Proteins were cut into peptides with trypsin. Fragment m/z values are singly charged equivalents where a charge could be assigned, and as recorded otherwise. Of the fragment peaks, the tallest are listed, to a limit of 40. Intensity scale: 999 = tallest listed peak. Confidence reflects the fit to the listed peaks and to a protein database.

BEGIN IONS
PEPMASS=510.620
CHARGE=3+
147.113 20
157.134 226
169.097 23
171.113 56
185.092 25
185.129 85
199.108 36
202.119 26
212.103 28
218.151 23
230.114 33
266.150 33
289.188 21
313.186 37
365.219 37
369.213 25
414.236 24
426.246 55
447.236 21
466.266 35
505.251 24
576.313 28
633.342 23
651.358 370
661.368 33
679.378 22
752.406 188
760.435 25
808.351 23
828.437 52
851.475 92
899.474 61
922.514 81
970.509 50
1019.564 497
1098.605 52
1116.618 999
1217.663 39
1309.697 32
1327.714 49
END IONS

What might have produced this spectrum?
ALQTPPAVTPQHAAK, probability 99%

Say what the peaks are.
| m/z | ion |
|---|---|
| 147.113 | y1 |
| 157.134 | a2 |
| 169.097 | int PA |
| 171.113 | int AV |
| 185.129 | b2 |
| 199.108 | int TP |
| 202.119 | int QT-CO |
| 212.103 | int QT-H2O |
| 218.151 | y2 |
| 230.114 | int QT |
| 266.150 | int PPA |
| 289.188 | y3 |
| 313.186 | b3 |
| 365.219 | int PPAV |
| 369.213 | int PAVT |
| 414.236 | b4 |
| 426.246 | y4 |
| 466.266 | int PPAVT |
| 505.251 | int PQHAA |
| 651.358 | y6 |
| 661.368 | b7-H2O |
| 679.378 | b7 |
| 752.406 | y7 |
| 760.435 | b8-H2O |
| 851.475 | y8 |
| 922.514 | y9 |
| 1019.564 | y10 |
| 1098.605 | y11-H2O |
| 1116.618 | y11 |
| 1217.663 | y12 |
| 1327.714 | y13-H2O |

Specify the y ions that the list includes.
y1, y2, y3, y4, y6, y7, y8, y9, y10, y11 and y12.

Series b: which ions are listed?
b2, b3, b4 and b7.

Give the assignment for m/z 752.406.
The m/z 752.406 peak is y7, meaning the last 7 residues (TPQHAAK), charge 1+.